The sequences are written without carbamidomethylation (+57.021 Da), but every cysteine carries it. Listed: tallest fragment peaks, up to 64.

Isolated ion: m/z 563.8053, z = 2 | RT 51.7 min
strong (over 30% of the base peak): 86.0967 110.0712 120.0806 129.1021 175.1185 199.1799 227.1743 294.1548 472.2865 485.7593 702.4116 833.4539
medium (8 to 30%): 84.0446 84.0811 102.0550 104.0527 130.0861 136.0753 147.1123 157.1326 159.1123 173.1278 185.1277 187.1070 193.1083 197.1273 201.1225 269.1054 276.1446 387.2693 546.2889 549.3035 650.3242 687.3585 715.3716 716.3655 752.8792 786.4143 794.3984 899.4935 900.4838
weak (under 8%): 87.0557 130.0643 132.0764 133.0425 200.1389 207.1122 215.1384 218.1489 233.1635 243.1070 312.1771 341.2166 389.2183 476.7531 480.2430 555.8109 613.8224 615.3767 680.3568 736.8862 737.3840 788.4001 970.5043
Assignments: 175.12: y1 +R | 387.27: y3 +VL | 615.38: y5 +LD | 702.41: y6 +S | 833.45: y7 +M | 970.50: y8 +H | 485.76: y8++ | 294.15: b3 +GVH | 476.75: b9++ | 276.14: b3-H2O | 129.10: a2 | 173.13: internal SL-CO | 201.12: internal SL | 269.11: internal HM | 86.10: immonium L/I | 104.05: immonium M | 110.07: immonium H
Call: GVHMSLDVLR (99%)
Modifications: none | Elemental formula: C48H83N15O14S | Matched intensity: 48% | Cleavages seen: 6 of 9 | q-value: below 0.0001

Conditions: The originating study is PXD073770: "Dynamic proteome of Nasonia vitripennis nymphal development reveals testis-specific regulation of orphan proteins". The biological material was derived from Nasonia vitripennis. Proteomic profiling of heads, legs and testes of Nasonia vitripennis males across four successive pupal stages (white, red-eyed white, bicolor, black nymph), with a focus on testis differentiation. Each tissue and stage was sampled as three independent pools of 64 wasps. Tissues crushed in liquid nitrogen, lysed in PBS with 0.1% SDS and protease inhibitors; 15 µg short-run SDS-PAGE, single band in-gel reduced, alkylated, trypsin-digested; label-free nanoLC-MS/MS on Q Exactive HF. The enzyme used for digestion was trypsin. Instrument used: Q Exactive HF.